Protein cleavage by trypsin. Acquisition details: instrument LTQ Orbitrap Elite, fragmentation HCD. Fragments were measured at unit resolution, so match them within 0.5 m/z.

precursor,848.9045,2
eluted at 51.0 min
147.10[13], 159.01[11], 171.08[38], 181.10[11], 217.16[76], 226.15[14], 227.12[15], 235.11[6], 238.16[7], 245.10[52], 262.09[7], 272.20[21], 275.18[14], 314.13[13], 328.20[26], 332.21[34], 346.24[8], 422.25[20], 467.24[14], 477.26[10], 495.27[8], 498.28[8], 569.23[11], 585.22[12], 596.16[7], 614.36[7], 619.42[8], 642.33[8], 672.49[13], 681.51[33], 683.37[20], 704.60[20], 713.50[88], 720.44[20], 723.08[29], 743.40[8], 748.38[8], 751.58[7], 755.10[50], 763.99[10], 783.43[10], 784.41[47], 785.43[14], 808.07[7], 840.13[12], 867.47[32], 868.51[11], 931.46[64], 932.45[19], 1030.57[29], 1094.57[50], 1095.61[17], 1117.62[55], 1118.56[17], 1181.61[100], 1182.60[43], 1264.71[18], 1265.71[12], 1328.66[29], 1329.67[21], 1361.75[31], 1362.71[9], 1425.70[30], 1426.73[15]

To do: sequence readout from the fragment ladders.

Precursor m/z 848.9045, charge 2+, neutral mass 1695.794 Da.

y-ion ladder, read starting at the C-terminus, from H2O plus a proton (19.018):
y1 147.10: +128.08 = K/Q
y2 275.18: +128.08 = K/Q
y3 422.25: +147.07 = F
y4 569.23: +146.98 = perhaps F, or M(+15.99)
y5 683.37: +114.14 = N
y6 784.41: +101.04 = T
y7 931.46: +147.05 = F
y8 1094.57: +163.11 = Y
y9 1181.61: +87.04 = S
y10 1328.66: +147.05 = F
y11 1425.70: +97.04 = P
Last y ion to MH+: 271.10 = perhaps D + R (order unknown)

b ladder as read from the N-terminus, with a proton (1.007) as the base:
b2 171.08: +170.07 = perhaps A + V, or G + L/I (order unknown)
b3 272.20: +101.12 = T

Together the steps give (170.07 Da)TPFSYFTN(146.98 Da)F(K/Q)(K/Q), with each open stretch written as its mass.

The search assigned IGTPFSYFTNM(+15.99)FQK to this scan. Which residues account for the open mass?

170.07 = IG (calculated 170.106)
146.98 = M(+15.99) (calculated 147.035)
Whole peptide: calculated 1695.797 Da, measured 1695.794.

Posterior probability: 99%
Fragment assignments: y1 147.10 | b2 171.08 | b3 272.20 | y2 275.18 | y3 422.25 | b5-H2O 498.28 | y4 569.23 | b6-H2O 585.22 | y5 683.37 | y11-H2O(2+) 704.60 | y11(2+) 713.50 | b7-H2O 748.38 | y12(2+) 763.99 | y13-H2O(2+) 783.43 | y6 784.41 | y6 isotope 785.43 | precursor-H2O(2+) 840.13 | y7 931.46 | y7 isotope 932.45 | y8 1094.57 | y8 isotope 1095.61 | y9 1181.61 | y9 isotope 1182.60 | y10 1328.66 | y10 isotope 1329.67 | y11 1425.70 | y11 isotope 1426.73